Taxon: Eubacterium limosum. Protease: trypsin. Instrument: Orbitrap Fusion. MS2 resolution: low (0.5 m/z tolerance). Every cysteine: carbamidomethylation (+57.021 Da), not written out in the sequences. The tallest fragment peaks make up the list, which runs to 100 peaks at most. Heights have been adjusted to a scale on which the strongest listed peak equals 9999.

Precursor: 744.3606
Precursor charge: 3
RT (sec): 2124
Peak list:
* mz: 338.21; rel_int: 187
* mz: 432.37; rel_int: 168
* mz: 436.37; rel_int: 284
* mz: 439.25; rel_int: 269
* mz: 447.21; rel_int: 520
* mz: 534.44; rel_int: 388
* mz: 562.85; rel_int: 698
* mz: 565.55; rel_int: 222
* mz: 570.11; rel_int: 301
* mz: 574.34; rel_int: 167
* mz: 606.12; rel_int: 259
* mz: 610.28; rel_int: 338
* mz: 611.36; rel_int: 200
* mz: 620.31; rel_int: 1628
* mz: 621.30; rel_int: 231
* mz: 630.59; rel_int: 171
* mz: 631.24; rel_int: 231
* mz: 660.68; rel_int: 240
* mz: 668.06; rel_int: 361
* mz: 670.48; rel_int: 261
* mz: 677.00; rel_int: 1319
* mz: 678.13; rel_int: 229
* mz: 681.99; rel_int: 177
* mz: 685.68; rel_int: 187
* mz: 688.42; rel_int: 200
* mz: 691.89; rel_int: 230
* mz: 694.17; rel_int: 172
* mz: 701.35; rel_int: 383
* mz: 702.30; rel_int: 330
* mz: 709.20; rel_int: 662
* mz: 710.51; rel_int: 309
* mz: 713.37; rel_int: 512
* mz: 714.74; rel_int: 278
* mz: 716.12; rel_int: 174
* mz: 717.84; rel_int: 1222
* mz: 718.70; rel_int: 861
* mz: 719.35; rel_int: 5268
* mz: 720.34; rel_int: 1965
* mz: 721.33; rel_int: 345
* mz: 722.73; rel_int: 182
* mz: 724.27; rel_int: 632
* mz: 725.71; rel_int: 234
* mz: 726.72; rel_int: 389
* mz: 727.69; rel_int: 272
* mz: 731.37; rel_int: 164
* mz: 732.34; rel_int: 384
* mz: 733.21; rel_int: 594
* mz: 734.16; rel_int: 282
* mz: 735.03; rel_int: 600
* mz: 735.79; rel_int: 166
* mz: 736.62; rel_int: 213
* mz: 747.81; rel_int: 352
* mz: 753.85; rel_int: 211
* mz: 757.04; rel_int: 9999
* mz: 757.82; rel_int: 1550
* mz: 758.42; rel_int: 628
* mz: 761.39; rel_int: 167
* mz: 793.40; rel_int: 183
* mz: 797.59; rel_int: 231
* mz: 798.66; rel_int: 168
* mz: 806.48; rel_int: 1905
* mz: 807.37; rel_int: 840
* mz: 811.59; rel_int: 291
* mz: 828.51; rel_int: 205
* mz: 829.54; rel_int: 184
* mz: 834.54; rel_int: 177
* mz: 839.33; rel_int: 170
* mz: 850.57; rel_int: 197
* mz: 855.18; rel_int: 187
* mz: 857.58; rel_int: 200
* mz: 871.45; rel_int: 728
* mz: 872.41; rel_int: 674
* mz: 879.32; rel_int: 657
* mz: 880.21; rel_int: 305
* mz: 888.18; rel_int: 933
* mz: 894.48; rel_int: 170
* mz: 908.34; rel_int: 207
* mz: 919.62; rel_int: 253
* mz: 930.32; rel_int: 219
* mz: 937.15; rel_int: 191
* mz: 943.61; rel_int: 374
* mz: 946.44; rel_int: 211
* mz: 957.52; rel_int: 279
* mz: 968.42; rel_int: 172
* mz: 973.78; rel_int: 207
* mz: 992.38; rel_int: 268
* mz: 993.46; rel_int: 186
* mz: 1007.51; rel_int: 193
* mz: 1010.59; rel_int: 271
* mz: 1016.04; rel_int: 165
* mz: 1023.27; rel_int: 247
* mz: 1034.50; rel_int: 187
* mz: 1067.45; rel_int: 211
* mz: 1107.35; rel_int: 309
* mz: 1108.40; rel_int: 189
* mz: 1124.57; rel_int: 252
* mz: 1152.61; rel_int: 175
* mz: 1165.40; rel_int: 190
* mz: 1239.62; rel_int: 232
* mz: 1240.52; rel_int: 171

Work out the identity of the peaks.
447.21: y4
534.44: y9++
562.85: y10++
610.28: y5
620.31: b5 or y11++
631.24: b11++
677.00: y12++
701.35: b6-H2O
719.35: b6
720.34: b6 isotope
724.27: y6
757.04: y13++
806.48: y14++
871.45: y7
879.32: b7
880.21: b7 isotope
888.18: y15++
992.38: b8
993.46: b8 isotope
1067.45: y9
1124.57: y10
1239.62: y11
1240.52: y11 isotope

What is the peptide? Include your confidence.
IDEVYVCLDGPVFNYTQAK, probability 99%

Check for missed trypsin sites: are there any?
No missed sites.

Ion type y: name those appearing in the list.
y4, y5, y6, y7, y9, y10, y11, y12, y13, y14 and y15.

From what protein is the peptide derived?
Anaerobic sulfite reductase subunit B (asrB_1, A0A6N3H4P5), residues 241 to 259; number of other genes with the same peptide: 1.

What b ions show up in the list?
b6, b7, b8 and b11.